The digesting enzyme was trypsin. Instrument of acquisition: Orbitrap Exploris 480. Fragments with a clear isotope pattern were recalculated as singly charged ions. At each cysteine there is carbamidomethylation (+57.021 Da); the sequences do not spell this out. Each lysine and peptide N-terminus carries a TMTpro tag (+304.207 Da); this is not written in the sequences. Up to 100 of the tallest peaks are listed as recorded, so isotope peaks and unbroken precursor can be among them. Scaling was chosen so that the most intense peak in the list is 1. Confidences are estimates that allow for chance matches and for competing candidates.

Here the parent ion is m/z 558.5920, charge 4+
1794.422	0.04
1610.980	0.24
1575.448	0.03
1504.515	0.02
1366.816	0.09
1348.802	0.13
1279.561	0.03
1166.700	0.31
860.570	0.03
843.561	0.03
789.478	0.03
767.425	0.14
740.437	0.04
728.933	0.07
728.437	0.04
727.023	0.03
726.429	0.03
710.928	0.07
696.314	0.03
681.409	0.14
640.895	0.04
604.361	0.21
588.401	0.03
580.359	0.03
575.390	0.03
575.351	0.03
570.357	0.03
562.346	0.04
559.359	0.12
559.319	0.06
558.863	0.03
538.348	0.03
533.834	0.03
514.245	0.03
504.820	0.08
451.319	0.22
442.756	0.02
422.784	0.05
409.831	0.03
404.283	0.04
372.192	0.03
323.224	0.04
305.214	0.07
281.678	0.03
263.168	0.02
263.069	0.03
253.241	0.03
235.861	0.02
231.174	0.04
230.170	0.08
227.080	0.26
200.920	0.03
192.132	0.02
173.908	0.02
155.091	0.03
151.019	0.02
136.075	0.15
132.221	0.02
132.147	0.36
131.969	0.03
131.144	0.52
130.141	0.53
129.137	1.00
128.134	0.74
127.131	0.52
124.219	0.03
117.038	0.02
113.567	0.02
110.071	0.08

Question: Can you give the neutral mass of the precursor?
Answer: 2230.339 Da, from (m/z − 1.00728) × 4.

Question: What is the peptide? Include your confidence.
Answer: VKGDGTISAITEK (99%)

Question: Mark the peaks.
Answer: reporter 127.131 | reporter 128.134 | reporter 129.137 | reporter 130.141 | reporter 131.144 | reporter 132.147 | y_2-H2O^2 281.678 | whole tag 305.214 | b_1 404.283 | y_1 451.319 | b_4^2 504.820 | y_2-H2O 562.346 | y_2 580.359 | y_3 681.409 | b_6 1166.700 | b_8-H2O 1348.802 | b_8 1366.816

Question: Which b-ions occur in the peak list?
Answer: b1, b4, b6 and b8.

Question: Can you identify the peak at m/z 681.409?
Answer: It is y_3 at m/z 681.409: the last 3 residues (TEK), charge 1+.